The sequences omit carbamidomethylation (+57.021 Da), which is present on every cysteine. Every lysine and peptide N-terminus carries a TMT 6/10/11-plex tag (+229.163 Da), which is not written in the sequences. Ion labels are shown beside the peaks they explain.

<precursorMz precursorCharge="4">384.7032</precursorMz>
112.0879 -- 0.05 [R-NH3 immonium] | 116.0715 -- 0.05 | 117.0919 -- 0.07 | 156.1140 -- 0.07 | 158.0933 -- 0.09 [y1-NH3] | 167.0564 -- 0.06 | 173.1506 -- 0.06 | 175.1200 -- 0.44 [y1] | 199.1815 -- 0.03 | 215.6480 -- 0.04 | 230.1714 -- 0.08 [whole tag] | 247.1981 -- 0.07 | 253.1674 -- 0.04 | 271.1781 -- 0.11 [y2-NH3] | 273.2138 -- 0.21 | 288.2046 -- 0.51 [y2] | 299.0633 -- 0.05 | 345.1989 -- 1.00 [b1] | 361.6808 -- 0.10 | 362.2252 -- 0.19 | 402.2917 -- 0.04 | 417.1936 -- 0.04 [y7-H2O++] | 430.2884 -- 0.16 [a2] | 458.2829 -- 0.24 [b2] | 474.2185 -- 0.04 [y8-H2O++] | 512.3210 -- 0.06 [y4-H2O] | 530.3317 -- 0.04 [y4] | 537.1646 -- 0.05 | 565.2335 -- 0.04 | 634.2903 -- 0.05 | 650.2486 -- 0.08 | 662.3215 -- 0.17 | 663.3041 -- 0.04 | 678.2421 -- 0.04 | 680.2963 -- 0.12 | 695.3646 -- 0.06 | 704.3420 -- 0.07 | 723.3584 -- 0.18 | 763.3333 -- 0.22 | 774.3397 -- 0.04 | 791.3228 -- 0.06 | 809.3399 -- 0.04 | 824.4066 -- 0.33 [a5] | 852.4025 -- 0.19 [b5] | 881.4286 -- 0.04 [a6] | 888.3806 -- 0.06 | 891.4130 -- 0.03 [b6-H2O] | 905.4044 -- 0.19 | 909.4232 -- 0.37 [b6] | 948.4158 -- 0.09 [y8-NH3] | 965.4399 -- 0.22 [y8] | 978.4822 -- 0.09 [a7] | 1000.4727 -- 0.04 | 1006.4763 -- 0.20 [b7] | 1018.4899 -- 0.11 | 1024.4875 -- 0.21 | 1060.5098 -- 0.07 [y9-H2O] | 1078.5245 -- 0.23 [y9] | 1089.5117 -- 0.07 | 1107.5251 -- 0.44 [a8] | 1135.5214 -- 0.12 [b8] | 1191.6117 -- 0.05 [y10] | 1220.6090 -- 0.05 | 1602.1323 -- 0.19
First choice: DILNEGPEILR + a calcium ion in place of two protons (+37.947 Da) (site open)
How sure: strong
Measured neutral mass: 1534.784 Da

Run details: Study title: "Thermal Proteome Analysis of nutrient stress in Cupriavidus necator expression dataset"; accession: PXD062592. Sample: Cupriavidus necator H16. Recorded for this sample: strain: H16; material: cells. Digestion of the proteins employed trypsin. The measurements were made on Q Exactive. Note that fragments of known charge are reported as if singly charged.